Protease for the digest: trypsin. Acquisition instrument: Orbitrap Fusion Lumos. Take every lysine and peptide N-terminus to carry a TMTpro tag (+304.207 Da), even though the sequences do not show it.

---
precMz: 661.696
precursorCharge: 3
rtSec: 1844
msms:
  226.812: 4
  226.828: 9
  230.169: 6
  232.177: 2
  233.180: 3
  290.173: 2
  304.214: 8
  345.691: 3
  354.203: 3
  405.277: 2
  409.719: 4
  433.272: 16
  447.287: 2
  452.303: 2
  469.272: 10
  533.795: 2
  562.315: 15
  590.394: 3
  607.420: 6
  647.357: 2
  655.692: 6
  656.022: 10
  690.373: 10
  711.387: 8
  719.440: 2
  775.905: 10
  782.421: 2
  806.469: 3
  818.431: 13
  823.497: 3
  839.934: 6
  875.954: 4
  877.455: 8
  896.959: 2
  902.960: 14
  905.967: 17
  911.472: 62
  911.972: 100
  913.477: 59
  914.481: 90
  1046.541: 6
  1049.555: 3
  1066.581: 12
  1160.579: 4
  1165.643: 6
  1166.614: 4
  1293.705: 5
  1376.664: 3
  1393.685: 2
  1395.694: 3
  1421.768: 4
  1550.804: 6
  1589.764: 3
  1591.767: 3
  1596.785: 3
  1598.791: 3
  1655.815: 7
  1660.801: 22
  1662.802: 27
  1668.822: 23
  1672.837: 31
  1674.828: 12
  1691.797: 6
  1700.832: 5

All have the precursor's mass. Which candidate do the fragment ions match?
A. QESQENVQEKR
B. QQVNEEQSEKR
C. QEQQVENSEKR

Candidate C: QEQQVENSEKR. How many b and y ions does each candidate match? 9 for A, 8 for B and 20 for C.

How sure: almost certain, 99%
Annotated peaks: 304.214 = y2++; 405.277 = a1; 433.272 = b1; 469.272 = y5++; 533.795 = y6++; 562.315 = b2; 590.394 = y2-NH3; 607.420 = y2; 647.357 = y8++; 655.692 = precursor-H2O+++; 656.022 = precursor-NH3+++; 690.373 = b3; 711.387 = y9++; 719.440 = y3-NH3; 775.905 = y10++; 806.469 = y4-NH3; 818.431 = b4; 823.497 = y4; 1046.541 = b6; 1049.555 = y6-NH3; 1066.581 = y6; 1160.579 = b7; 1165.643 = y7; 1293.705 = y8; 1376.664 = b9; 1421.768 = y9; 1550.804 = y10